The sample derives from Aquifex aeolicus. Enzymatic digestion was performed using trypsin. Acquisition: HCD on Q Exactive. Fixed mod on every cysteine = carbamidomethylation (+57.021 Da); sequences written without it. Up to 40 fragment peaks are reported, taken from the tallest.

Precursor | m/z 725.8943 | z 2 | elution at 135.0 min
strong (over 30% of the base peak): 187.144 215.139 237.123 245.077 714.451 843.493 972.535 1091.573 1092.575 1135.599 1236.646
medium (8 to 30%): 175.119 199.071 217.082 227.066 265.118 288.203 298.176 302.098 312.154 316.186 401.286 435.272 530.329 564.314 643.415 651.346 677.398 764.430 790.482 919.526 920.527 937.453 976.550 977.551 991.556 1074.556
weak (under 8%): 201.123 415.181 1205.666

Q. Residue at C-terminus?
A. Arginine, written R.

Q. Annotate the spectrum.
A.
y1+ +R	175.119
y2+ +L	288.203
y3+ +I	401.286
y4+ +E	530.329
y5+ +L	643.415
y6+ +A	714.451
y7+ +E	843.493
y8+ +E	972.535
y9+ +Y	1135.599
y10+ +T	1236.646
b2+ +TL	215.139
b3+ +T	316.186
b3-H2O+	298.176
a2+	187.144
int(TY-CO)	237.123
int(TY)	265.118

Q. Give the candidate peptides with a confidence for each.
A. TLTYEEALEILR
How sure: high

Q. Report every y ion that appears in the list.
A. y1, y2, y3, y4, y5, y6, y7, y8, y9 and y10.